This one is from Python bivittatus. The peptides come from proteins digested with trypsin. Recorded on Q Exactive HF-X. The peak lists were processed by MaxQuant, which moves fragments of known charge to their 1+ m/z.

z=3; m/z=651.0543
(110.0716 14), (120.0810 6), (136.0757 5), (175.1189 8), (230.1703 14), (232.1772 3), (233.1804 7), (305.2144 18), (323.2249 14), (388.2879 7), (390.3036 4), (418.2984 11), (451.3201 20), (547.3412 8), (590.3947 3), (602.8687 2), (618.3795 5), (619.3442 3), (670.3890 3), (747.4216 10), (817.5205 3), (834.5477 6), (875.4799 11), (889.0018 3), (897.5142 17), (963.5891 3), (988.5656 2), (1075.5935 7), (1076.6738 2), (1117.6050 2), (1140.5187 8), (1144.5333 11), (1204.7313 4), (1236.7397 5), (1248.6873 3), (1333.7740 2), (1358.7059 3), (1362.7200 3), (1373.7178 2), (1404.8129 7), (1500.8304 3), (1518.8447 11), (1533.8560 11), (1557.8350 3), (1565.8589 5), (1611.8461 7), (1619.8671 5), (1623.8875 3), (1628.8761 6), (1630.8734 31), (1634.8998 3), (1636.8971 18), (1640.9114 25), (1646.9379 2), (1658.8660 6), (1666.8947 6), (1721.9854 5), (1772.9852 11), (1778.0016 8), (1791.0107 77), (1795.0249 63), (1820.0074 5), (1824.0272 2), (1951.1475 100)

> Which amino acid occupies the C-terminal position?
Lysine, written K.

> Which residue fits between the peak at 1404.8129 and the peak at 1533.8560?
The distance between the peaks is 129.0431, which fits the residue mass of glutamate (E), 129.0426.

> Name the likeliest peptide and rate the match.
[TMTpro]-LEAEQIENLRK[TMTpro]
Probability: 0.99

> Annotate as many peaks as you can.
p	1951.1475
y1	451.3201
whole tag	305.2144
y10	1533.8560
b5	875.4799
b1	418.2984
b4	747.4216
b2	547.3412
y9	1404.8129
y4	834.5477
b3	618.3795
y7	1204.7313
a1	390.3036
y5	963.5891
b10	1500.8304
y4-NH3	817.5205
y6	1076.6738
b7	1117.6050
y8	1333.7740
y7^2	602.8687
b6	988.5656

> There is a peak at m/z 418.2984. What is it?
Identity of m/z 418.2984: b1 - the first residue (L), charge 1+.

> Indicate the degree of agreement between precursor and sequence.
The calculated value is m/z 651.0538, and the resulting error is +0.8 ppm.

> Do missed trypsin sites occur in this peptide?
Cleavage was missed after R10, for a total of 1.

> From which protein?
Methionine--tRNA ligase, cytoplasmic (MARS, A0A9F2PLK3), residues 855 to 865.